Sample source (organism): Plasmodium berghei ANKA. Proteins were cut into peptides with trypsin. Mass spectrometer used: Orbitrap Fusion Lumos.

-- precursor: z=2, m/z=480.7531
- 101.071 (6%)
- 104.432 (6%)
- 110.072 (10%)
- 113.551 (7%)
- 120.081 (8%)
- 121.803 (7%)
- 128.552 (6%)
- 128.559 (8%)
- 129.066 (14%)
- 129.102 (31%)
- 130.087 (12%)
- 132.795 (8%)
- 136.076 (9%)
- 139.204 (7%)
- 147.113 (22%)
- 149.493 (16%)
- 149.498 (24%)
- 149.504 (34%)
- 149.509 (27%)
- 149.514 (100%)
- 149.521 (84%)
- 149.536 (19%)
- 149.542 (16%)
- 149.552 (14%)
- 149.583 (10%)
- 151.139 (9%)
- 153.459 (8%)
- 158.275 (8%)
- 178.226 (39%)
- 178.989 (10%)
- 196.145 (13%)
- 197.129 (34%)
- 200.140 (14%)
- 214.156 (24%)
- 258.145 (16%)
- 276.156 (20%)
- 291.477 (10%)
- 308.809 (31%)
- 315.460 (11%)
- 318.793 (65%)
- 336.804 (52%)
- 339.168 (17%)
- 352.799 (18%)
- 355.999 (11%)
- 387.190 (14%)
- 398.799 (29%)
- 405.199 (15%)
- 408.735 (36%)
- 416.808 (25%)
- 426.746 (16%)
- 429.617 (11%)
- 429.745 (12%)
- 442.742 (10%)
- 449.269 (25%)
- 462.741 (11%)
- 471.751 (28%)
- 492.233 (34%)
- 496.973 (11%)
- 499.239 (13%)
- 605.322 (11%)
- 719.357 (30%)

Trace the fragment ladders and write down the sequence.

In neutral form, the 2+ precursor at m/z 480.7531 has a mass of 959.492 Da.

Stepping through the y ions from the C-terminus, beginning from water plus a proton (19.018):
y1 147.113: +128.095 = K
y2 276.156: +129.043 = E
y3 405.199: +129.043 = E
y4 492.233: +87.034 = S
y5 605.322: +113.089 = L/I
y6 719.357: +114.035 = N
The whole peptide (MH+) lies 241.14 above the last y ion, matching tentatively L/I + Q, order unknown

Result: [gap 241.14]NLSEEK, incomplete where a mass is shown. Each L may be isoleucine.

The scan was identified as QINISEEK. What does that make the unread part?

The gap of 241.14 is QI, calculated 241.143.
Its calculated mass is 959.492 Da, and the precursor gives 959.492.

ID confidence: almost certain, 99%
Peak labels:
492.233,y4
129.102,y1-H2O
719.357,y6
471.751,p-H2O 2+
214.156,a2
147.113,y1
276.156,y2
339.168,b3-NH3
258.145,y2-H2O
405.199,y3
387.190,y3-H2O
130.087,y1-NH3
605.322,y5
101.071,a1